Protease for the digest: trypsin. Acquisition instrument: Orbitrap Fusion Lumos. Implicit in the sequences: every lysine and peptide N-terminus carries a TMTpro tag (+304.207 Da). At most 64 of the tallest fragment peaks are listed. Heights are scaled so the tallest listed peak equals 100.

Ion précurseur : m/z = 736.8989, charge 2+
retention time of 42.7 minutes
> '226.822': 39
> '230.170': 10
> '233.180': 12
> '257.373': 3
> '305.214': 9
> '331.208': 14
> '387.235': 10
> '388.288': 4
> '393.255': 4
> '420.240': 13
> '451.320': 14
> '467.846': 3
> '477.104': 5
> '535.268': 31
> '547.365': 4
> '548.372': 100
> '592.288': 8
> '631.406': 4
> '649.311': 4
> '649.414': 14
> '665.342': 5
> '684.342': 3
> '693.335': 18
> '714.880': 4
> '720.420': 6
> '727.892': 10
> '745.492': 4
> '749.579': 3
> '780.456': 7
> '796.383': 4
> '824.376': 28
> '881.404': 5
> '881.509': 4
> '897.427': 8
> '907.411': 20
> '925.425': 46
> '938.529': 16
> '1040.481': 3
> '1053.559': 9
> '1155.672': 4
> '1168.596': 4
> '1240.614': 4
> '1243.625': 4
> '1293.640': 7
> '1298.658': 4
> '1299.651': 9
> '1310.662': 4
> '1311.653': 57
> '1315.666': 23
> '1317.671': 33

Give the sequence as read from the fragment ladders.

A neutral mass of 1471.783 Da follows from the precursor at m/z 736.8989 with charge 2+.

We read the y series from the C-terminus, starting from water plus a proton (19.018):
y1 451.320: +432.302 = K(+304.21)
y2 548.372: +97.052 = P
y3 649.414: +101.042 = T
y4 780.456: +131.042 = M
y5 881.509: +101.053 = T
y6 938.529: +57.020 = G
y7 1053.559: +115.030 = D
MH+ exceeds the last y ion by 419.23, corresponding to D with the terminal +304.21

b ladder from the N-terminus, baseline proton = 1.007:
b1 420.240: +419.233 = D with the terminal +304.21
b2 535.268: +115.028 = D
b3 592.288: +57.020 = G
b4 693.335: +101.047 = T
b5 824.376: +131.041 = M
b6 925.425: +101.049 = T
Subtract the last b ion from the whole peptide (MH+, less water): 529.35 = a gap that may be K(+304.21) + P (this step gives no order)

The peptide in the match is DDGTMTPK, at 1471.784 Da by calculation.

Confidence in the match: confident
Fragment ions: 548.372: y2+, 925.425: b6+, 535.268: b2+, 824.376: b5+, 907.411: b6-H2O+, 693.335: b4+, 938.529: y6+, 649.414: y3+, 451.320: y1+, 420.240: b1+, 727.892: parent-H2O++, 1053.559: y7+, 305.214: tag ion, 897.427: a6+, 592.288: b3+, 780.456: y4+, 665.342: a4+, 631.406: y3-H2O+, 796.383: a5+, 881.509: y5+